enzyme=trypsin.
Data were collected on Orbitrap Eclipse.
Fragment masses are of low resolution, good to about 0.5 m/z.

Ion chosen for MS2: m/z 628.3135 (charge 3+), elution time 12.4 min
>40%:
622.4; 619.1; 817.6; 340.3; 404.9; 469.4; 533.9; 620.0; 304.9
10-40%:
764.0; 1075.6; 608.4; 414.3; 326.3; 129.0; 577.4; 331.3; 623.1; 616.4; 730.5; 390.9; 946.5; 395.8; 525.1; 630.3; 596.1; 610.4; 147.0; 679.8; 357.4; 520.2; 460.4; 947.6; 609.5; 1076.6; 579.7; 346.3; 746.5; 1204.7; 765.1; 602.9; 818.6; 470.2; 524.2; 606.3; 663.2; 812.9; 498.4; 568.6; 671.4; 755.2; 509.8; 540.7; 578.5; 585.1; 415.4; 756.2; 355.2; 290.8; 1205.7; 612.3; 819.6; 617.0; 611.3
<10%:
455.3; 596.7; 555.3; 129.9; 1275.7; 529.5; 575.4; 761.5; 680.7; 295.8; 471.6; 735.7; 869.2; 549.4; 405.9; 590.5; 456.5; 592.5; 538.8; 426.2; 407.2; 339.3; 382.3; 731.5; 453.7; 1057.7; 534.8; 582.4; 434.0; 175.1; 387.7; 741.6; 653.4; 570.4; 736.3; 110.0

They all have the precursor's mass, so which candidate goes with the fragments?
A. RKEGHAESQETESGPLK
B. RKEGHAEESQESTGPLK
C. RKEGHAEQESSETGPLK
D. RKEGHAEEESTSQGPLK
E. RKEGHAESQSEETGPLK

D

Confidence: confident, 99%
Assigned peaks: 622.4 (p-H2O+++), 619.1 (b11-H2O++), 817.6 (y8), 340.3 (b6++ or y3-NH3), 404.9 (b7++), 469.4 (b8++), 533.9 (b9++ or y15+++), 304.9 (b5++), 764.0 (b14++), 1075.6 (y10), 608.4 (b5), 414.3 (y4 or b3), 129.0 (a1 or y1-H2O), 577.4 (b10++), 730.5 (y7), 946.5 (y9), 147.0 (y1), 357.4 (y3), 460.4 (b8-H2O++), 947.6 (y9 13C), 609.5 (b5 13C), 1076.6 (y10 13C), 1204.7 (y11), 602.9 (y11++), 818.6 (y8 13C), 671.4 (b12++), 1205.7 (y11 13C), 1275.7 (y12), 529.5 (y10-H2O++), 735.7 (y14++ or b13++), 869.2 (b16++), 590.5 (b5-H2O), 339.3 (y3-H2O), 731.5 (y7 13C), 1057.7 (y10-H2O), 110.0 (immonium H)